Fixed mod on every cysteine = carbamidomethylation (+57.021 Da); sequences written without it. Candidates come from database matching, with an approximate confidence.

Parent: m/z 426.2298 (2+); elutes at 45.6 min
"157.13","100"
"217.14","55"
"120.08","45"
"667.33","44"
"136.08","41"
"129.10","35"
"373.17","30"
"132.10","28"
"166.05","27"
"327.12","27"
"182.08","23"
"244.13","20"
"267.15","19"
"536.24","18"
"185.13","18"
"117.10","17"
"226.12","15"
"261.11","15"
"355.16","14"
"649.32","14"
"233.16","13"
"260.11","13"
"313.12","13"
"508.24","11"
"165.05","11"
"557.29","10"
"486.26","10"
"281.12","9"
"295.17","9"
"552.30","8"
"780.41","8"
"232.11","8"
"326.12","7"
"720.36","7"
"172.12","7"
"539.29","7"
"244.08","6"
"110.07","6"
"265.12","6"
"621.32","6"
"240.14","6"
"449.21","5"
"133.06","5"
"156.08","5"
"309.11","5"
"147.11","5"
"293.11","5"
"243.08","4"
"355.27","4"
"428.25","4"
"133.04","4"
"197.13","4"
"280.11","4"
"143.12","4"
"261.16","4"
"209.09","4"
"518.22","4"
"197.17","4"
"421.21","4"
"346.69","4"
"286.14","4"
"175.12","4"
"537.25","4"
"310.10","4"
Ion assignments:
y1	132.10
y2	295.17
y4	552.30
y5	667.33
y6	780.41
b2	185.13
b4	428.25
b5	557.29
b6	720.36
y5-H2O	649.32
b5-H2O	539.29
a2	157.13
int. DKE-H2O	355.16
int. DKE	373.17
int. KEY	421.21
int. LDKE	486.26
int. DKEY	536.24
immonium Y	136.08
Likeliest peptide: ALDKEYL, probability 0.99
Formula: C39H62N8O13
Precursor error: +1.7 ppm
Explained intensity: 42%
Backbone bonds with an ion: 6 of 6
Source protein: Aspartate aminotransferase (got2b, Q7ZWF5)
Position in protein: 89-95
Species: Danio rerio
Peptide ends: one end was not made by the enzyme

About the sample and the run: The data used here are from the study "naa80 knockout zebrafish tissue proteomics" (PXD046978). Organism of origin: Danio rerio. Tissue lysis in NP-40 buffer, reduction/alkylation, protein aggregation capture on magnetic beads, trypsin/LysC digestion, C18 desalting; nanoLC 50 cm C18, 195 min gradient, Orbitrap Exploris 480 DDA Top15 HCD. Recorded for this sample: material: gut; genotype: wild type. Digestion enzyme: trypsin. These are HCD spectra acquired on Orbitrap Exploris 480.